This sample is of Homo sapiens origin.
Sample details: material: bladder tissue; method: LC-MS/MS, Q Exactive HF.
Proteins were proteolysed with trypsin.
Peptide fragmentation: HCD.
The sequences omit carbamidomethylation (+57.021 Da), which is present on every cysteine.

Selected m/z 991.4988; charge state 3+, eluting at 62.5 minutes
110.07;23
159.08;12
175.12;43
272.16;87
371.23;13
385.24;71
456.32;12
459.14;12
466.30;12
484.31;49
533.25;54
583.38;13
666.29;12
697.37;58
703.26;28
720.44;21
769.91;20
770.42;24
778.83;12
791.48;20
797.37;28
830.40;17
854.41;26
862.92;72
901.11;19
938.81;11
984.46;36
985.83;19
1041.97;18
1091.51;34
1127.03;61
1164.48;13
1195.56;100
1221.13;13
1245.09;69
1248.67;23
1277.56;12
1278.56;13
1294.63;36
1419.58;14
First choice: SALLVVHAVDQDQRPVLVHCSDGWDR
ID confidence: 0.90
Alternative assignments: none in contention
Molecular formula: C128H202N40O40S | Error: +0.8 ppm | Intensity explained: 76% | From protein: Phosphatidylinositol-3,5-bisphosphate 3-phosphatase MTMR3 (MTMR3, Q13615) | Observed mass: 2971.475 Da | Order not shown by the fragments: S1-A2, Q11-D12, Q13-D22, G23-D25
Peak labels: {"110.07": "imm H", "159.08": "b2", "175.12": "y1", "272.16": "b3", "385.24": "b4", "456.32": "a5", "466.30": "b5-18", "484.31": "b5", "533.25": "y4", "583.38": "b6", "720.44": "b7", "791.48": "b8", "854.41": "y14-17^2", "862.92": "y14^2", "901.11": "y23^3", "938.81": "y24^3", "984.46": "y16^2", "985.83": "precursor-17^3", "1041.97": "y17^2", "1091.51": "y18^2", "1127.03": "y19^2", "1195.56": "y20^2", "1245.09": "y21^2", "1248.67": "b12", "1294.63": "y22^2"}